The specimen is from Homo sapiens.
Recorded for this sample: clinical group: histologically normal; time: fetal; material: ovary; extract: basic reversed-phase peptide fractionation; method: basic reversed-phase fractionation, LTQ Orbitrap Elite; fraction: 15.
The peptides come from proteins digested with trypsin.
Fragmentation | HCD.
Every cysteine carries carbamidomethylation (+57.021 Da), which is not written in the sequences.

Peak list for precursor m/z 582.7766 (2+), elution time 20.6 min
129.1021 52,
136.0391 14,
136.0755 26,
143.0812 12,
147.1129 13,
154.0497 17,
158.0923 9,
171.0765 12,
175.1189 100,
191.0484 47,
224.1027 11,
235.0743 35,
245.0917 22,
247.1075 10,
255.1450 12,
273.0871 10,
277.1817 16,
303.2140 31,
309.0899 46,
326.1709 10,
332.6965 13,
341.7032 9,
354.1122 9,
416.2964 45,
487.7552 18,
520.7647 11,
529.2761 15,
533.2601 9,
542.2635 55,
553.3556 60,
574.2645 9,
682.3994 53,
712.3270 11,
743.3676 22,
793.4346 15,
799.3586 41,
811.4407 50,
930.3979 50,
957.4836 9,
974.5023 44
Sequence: [Carbamyl]-M[Oxidation]YEEHLKR (near certain, 99%)
Modified residues: carbamylation on the N-terminus and oxidation on M1
Precursor error: -0.6 ppm
Bonds covered: 7 of 7
Protein: Enhancer of rudimentary homolog (ERH, P84090)
Protein positions: 35-42
What each peak is: 175.1189 y1; 303.2140 y2; 416.2964 y3; 553.3556 y4; 277.1817 y4 2+; 682.3994 y5; 341.7032 y5 2+; 811.4407 y6; 974.5023 y7; 487.7552 y7 2+; 191.0484 b1; 354.1122 b2; 158.0923 y1-NH3; 332.6965 y5-H2O 2+; 793.4346 y6-H2O; 957.4836 y7-NH3; 574.2645 precursor-NH3 2+; 136.0755 Imm-Y